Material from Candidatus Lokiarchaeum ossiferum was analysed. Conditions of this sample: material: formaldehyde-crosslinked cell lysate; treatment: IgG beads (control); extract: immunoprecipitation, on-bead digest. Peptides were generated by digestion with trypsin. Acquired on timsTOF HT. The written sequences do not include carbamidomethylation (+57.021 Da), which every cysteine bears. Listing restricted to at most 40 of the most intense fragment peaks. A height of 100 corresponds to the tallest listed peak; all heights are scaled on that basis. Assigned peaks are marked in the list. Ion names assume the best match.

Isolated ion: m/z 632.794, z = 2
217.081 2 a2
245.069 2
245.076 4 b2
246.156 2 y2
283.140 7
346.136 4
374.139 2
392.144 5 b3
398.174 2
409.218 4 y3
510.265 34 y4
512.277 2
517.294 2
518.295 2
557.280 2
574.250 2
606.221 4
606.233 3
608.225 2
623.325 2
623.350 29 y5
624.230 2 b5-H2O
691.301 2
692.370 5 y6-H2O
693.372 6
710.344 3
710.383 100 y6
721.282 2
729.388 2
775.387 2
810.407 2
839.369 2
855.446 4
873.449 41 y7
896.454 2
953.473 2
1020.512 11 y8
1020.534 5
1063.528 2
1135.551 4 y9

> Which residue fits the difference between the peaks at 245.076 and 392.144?
With a residue mass of 147.068, phenylalanine (F) matches the gap of 147.068.

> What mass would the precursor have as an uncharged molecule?
Computed: 1263.573 Da. Method: (m/z − 1.00728) × 2.

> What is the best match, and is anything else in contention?
EDFYSLTYAR
Probability: 0.99

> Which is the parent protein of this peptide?
Uncharacterized protein (NEF87_003044, A0ABY6HW21), residues 342 to 351.